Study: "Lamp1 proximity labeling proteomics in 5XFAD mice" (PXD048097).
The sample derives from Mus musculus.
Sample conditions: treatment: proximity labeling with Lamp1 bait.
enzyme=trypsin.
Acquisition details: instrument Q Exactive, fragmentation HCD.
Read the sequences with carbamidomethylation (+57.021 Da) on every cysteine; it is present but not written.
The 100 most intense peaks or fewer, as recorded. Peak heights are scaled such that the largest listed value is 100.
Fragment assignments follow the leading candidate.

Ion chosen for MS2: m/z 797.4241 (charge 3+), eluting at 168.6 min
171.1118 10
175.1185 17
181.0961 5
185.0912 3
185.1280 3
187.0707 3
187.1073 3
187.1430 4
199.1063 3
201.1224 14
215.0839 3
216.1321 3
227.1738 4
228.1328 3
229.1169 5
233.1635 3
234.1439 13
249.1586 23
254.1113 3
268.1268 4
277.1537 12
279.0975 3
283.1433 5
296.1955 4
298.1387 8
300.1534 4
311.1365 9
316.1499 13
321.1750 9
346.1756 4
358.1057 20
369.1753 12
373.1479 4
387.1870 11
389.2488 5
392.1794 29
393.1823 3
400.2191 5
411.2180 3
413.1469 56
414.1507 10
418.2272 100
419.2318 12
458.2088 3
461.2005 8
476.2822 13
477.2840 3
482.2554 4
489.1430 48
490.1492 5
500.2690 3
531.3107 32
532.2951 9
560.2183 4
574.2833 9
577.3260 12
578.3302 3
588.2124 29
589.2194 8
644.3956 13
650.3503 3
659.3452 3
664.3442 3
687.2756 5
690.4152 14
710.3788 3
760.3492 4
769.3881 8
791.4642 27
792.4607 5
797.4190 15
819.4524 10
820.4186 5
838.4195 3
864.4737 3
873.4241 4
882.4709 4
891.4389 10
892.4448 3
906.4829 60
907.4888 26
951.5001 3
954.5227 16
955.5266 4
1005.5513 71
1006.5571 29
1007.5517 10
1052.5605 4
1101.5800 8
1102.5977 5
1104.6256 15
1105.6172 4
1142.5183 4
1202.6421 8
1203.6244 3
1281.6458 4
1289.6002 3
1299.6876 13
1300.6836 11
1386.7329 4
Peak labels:
234.1439,y2+
321.1750,y3+
418.2272,y4+
531.3107,y5+
644.3956,y6+
791.4642,y7+
954.5227,y8+
1101.5800,y9+
1202.6421,y10+
1299.6876,y11+
650.3503,y11++
1386.7329,y12+
277.1537,b2+
392.1794,b3+
891.4389,b8+
216.1321,y2-H2O+
400.2191,y4-H2O+
574.2833,b5-H2O+
873.4241,b8-H2O+
249.1586,a2+
797.4190,parent+++
298.1387,DLS-H2O internal
300.1534,IDA internal
316.1499,DLS internal
346.1756,PTF internal
387.1870,SIDA internal
458.2088,FYF internal
769.3881,PTFYFL internal
393.1823,b3+ 13C
419.2318,y4+ 13C
792.4607,y7+ 13C
892.4448,b8+ 13C
955.5266,y8+ 13C
1300.6836,y11+ 13C
Proposed sequence: IYDLSIDALSPTFYFLLPSSK
Confidence: 0.99
Mods: none; Chemical formula: C115H172N22O33; Backbone bonds with an ion: 14 of 20; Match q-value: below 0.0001; Source protein: E3 ubiquitin-protein ligase UBR4 (Ubr4, A2AN08); Organism: Mus musculus; Precursor neutral mass: 2389.250 Da